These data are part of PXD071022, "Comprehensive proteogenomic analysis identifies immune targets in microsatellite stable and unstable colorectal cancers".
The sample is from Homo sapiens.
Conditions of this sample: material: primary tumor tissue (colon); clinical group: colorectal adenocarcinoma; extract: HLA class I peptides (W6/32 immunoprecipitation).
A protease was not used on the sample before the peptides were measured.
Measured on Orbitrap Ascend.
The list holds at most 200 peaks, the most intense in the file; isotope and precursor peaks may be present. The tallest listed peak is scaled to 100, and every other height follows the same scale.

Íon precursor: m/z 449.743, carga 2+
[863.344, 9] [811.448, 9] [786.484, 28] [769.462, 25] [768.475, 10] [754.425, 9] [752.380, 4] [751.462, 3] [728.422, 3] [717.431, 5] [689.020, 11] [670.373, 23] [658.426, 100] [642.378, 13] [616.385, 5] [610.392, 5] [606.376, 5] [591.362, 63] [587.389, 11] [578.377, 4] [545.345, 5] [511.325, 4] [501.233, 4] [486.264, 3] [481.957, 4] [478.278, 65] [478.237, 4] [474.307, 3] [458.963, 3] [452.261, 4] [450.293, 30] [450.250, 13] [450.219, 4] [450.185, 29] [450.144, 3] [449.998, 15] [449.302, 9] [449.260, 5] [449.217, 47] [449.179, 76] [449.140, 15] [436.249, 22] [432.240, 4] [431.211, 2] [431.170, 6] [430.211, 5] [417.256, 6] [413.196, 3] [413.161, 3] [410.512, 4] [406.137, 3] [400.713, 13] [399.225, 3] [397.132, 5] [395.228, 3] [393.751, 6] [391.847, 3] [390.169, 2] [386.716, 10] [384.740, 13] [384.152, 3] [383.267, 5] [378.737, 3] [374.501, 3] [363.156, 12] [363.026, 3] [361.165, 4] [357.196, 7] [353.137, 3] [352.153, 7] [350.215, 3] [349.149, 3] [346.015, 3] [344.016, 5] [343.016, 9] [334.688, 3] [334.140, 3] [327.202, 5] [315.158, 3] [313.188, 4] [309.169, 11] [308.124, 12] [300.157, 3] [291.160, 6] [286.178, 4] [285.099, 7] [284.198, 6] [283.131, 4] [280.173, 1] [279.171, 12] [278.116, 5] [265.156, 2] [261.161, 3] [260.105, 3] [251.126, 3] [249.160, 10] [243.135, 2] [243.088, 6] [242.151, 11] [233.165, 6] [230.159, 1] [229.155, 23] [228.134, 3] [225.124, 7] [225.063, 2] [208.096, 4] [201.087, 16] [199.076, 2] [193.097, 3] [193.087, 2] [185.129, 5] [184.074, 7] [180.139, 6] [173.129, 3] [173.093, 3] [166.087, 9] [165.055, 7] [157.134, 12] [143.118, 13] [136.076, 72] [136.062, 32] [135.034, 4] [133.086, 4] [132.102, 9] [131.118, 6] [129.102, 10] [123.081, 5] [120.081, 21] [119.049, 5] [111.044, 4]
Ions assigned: y1 at 166.087, y2 at 265.156, y4 at 478.278, y5 at 591.362, y6 at 754.425, y7 at 811.448, b3 at 308.124, imm. F at 120.081, imm. Y at 136.076
Assignment: SGYIGRVF
Confidence in the match: near certain
Bonds covered: 6 of 7; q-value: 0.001; Protein: AP2-associated protein kinase 1 (AAK1, Q2M2I8); Location: 32-39; Order not fixed by the main ion series: G5-R6